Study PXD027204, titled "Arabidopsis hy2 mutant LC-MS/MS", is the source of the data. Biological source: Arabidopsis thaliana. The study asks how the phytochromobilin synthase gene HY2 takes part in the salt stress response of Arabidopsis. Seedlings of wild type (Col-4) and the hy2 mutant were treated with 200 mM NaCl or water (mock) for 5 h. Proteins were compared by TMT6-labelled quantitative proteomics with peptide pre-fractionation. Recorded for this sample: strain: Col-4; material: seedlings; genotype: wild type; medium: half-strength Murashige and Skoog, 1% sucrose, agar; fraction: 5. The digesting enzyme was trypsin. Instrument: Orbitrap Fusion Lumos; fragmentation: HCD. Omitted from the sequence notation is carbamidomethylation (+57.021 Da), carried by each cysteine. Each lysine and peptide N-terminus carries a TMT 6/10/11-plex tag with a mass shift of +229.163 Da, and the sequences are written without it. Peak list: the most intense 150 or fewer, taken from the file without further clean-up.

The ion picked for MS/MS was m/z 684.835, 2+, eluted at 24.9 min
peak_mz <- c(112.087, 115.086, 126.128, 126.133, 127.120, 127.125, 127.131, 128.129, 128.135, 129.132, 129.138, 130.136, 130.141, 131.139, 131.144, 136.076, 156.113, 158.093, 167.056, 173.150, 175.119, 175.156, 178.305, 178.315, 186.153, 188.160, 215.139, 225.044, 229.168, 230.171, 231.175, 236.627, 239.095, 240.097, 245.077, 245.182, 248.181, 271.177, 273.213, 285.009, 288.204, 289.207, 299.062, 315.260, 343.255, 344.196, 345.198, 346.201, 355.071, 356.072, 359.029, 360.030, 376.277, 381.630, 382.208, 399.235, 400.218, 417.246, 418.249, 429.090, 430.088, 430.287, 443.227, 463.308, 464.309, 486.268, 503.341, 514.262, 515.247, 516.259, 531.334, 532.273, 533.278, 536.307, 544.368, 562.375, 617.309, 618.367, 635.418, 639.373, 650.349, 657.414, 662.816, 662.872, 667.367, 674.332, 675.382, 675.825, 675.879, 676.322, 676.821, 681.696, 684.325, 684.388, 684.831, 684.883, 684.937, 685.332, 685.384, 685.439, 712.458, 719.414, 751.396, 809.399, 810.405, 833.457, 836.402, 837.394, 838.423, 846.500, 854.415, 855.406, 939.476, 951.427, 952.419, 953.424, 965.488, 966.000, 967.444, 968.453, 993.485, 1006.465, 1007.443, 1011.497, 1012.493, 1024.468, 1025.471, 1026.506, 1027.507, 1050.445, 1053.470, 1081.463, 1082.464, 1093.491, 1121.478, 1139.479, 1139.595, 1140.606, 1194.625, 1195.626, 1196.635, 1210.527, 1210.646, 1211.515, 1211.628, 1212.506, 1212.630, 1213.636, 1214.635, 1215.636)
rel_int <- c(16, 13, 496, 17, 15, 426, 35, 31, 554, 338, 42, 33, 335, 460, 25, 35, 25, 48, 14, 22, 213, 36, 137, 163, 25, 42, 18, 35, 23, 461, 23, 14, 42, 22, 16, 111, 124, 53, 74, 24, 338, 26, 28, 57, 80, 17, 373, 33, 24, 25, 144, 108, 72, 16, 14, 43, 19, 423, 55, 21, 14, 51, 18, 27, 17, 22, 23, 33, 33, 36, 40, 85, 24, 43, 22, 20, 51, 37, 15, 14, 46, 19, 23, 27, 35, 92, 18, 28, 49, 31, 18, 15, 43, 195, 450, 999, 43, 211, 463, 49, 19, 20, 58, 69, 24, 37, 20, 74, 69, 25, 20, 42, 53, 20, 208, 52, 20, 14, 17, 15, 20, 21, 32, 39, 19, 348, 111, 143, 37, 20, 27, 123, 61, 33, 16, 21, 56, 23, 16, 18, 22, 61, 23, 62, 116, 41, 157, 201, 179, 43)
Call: N[+0.9840]GNTGYDEIR - firm, 99%
PTMs: deamidation on N1 | Formula: C54[13C]4H90N15[15N]O22 | Matched intensity: 56% | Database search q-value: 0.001 | Measured neutral mass: 1367.655 Da
Fragment assignments:
| m/z | ion |
|---|---|
| 175.119 | y1 |
| 288.204 | y2 |
| 417.246 | y3 |
| 532.273 | y4 |
| 967.444 | y8 |
| 1024.468 | y9 |
| 345.198 | b1 |
| 516.259 | b3 |
| 617.309 | b4 |
| 674.332 | b5 |
| 837.394 | b6 |
| 952.419 | b7 |
| 1081.463 | b8 |
| 158.093 | y1-NH3 |
| 271.177 | y2-NH3 |
| 399.235 | y3-H2O |
| 400.218 | y3-NH3 |
| 514.262 | y4-H2O |
| 515.247 | y4-NH3 |
| 1006.465 | y9-H2O |
| 1007.443 | y9-NH3 |
| 809.399 | a6 |
| 1053.470 | a8 |
| 675.825 | precursor-H2O²⁺ |
| 676.322 | precursor-NH3²⁺ |
| 684.831 | precursor²⁺ |
| 245.077 | internal-DE |
| 112.087 | imm. R-NH3 |
| 136.076 | imm. Y |
| 230.171 | whole tag |
| 126.128 | reporter |
| 126.133 | reporter |
| 127.120 | reporter |
| 127.125 | reporter |
| 127.131 | reporter |
| 128.129 | reporter |
| 128.135 | reporter |
| 129.132 | reporter |
| 129.138 | reporter |
| 130.136 | reporter |
| 130.141 | reporter |
| 131.139 | reporter |
| 131.144 | reporter |
| 231.175 | whole tag+i |
| 289.207 | y2+i |
| 346.201 | b1+i |
| 418.249 | y3+i |
| 533.278 | y4+i |
| 676.821 | precursor-NH3²⁺+i |
| 685.332 | precursor²⁺+i |
| 810.405 | a6+i |
| 953.424 | b7+i |
| 968.453 | y8+i |
| 1025.471 | y9+i |
| 1082.464 | b8+i |